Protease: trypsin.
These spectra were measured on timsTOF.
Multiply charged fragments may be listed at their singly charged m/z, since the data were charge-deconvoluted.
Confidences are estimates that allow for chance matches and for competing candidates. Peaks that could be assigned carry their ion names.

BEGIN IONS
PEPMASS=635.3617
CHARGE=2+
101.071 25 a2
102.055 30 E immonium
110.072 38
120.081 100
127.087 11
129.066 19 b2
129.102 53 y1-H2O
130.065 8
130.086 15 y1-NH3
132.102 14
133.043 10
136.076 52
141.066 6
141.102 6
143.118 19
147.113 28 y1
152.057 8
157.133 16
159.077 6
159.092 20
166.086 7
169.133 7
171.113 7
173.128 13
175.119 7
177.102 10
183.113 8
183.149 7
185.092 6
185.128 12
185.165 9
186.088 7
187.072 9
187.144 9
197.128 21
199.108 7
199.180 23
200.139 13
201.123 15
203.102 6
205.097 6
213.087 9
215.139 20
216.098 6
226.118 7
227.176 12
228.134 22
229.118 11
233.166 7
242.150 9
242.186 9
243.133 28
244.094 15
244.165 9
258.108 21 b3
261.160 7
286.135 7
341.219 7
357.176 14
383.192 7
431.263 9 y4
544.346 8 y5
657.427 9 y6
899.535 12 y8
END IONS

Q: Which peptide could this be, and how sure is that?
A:
#1 AGELNQLLNAVK	very strong

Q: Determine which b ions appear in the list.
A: b2 and b3.

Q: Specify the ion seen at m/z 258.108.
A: m/z 258.108 represents b3, namely the first 3 residues (AGE), charge 1+.

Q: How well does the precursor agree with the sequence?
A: The calculated m/z comes out at 635.3617, for an error of 0.0 ppm.